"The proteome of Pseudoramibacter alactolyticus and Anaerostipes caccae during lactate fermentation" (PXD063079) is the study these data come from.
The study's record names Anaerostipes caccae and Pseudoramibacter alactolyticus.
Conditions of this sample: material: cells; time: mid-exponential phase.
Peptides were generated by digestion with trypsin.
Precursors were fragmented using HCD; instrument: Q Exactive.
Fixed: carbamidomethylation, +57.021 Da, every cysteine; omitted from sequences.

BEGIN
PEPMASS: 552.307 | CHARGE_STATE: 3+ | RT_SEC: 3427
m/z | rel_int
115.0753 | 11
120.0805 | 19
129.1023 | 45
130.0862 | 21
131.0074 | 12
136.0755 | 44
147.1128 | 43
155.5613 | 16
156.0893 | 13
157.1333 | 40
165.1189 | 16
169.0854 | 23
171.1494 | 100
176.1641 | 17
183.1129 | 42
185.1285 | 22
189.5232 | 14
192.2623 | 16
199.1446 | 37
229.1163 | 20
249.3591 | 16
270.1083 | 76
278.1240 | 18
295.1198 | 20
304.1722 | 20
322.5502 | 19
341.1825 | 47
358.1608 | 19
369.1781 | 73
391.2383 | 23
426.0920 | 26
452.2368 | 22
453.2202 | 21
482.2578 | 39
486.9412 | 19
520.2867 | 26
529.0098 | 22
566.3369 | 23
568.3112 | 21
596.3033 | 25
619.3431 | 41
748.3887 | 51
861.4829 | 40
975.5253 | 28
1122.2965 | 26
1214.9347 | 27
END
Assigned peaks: 147.1128 y1, 391.2383 y3, 520.2867 y4, 619.3431 y5, 748.3887 y6, 861.4829 y7, 975.5253 y8, 199.1446 b2, 129.1023 y1-H2O, 130.0862 y1-NH3, 171.1494 a2, 270.1083 internal-PGD, 358.1608 internal-EVE, 369.1781 internal-VPGD, 596.3033 internal-PGDVLN
Possible sequences:
  VVPGDVLNLEVEMIK (prob. 0.99)
Modifications: none
Formula: C74H127N17O23S
Monoisotopic mass: 1653.9011 Da
Bond coverage: 8 of 14
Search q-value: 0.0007
Organism: Anaerostipes caccae
Measured neutral mass: 1653.899 Da